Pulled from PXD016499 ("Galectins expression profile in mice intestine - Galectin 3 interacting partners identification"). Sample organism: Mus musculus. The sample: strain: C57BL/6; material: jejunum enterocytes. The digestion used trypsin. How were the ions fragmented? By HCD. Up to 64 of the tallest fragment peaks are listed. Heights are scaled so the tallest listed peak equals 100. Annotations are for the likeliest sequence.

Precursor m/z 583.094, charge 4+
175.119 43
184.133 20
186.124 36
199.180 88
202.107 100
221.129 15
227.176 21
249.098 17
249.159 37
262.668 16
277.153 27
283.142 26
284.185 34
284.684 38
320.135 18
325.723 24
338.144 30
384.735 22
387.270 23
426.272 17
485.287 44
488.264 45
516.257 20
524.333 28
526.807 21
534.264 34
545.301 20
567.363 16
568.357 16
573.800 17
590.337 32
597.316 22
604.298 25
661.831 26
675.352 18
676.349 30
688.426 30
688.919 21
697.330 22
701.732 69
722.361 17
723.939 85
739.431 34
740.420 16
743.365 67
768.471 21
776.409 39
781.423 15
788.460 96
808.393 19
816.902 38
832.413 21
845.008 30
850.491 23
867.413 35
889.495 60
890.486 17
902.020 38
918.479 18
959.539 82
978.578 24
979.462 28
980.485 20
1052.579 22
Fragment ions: y1 = 175.119; y3 = 387.270; y4 = 524.333; y4^2 = 262.668; y8 = 978.578; y11^2 = 688.426; y12^2 = 723.939; y13^2 = 788.460; y14^2 = 845.008; y15^2 = 902.020; y16^2 = 959.539; y18^3 = 701.732; y19^3 = 739.431; b2 = 227.176; b14-H2O^2 = 781.423; a2 = 199.180
Candidates:
- IIGKDNLEALQRPMLLHLVR (prob. 99%)
Modifications: none; Molecular formula: C104H181N31O27S; Protein match: Microsomal triglyceride transfer protein large subunit (Mttp, O08601); Position in protein: 110-129